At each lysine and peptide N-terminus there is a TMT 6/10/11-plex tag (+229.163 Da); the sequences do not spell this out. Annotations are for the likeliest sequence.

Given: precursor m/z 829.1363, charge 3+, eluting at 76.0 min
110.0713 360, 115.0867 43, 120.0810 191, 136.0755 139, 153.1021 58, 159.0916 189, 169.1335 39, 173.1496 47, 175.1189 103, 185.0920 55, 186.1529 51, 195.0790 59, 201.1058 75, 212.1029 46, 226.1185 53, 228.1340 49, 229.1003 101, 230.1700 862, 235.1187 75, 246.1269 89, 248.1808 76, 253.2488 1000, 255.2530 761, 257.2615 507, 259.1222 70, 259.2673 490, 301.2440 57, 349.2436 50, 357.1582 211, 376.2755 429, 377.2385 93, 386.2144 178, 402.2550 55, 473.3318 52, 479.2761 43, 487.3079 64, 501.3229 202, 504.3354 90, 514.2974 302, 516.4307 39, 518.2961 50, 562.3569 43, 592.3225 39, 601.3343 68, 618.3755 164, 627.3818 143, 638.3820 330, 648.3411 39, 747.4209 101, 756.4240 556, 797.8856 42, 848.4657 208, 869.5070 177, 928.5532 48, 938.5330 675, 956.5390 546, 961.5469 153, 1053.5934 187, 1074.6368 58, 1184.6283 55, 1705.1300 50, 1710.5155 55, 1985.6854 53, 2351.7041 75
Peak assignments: 110.0713 = immonium H; 120.0810 = immonium F; 185.0920 = internal-SP; 201.1058 = internal-PM-CO; 228.1340 = internal-QV; 229.1003 = internal-PM; 230.1700 = intact tag; 349.2436 = a1; 357.1582 = internal-PMQ; 376.2755 = y1; 377.2385 = b1; 487.3079 = y2-NH3; 504.3354 = y2; 514.2974 = b2; 518.2961 = b7-H2O++; 618.3755 = y3; 627.3818 = b3; 648.3411 = b9-NH3++; 747.4209 = y4; 756.4240 = b4; 848.4657 = y5; 869.5070 = b5; 938.5330 = b6-H2O; 956.5390 = b6; 961.5469 = y6; 1053.5934 = b7; 1074.6368 = y7; 1184.6283 = b8
Proposed sequence: FHLELSPMQVLITENQK
Probability: 0.99
PTMs: only the fixed ones; Elemental formula: C107[13C]8H187N25[15N]2O31S; Backbone bonds with an ion: 15 of 16; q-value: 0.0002; Protein match: Protein disulfide-isomerase 5-4 (KIW84_073591, A0A9D4VP33); Residues: 421-437

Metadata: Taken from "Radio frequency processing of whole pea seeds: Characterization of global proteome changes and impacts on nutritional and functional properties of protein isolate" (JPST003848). The sample comes from Lathyrus oleraceus subsp. oleraceus. enzyme=trypsin. The instrument in this experiment was Q Exactive.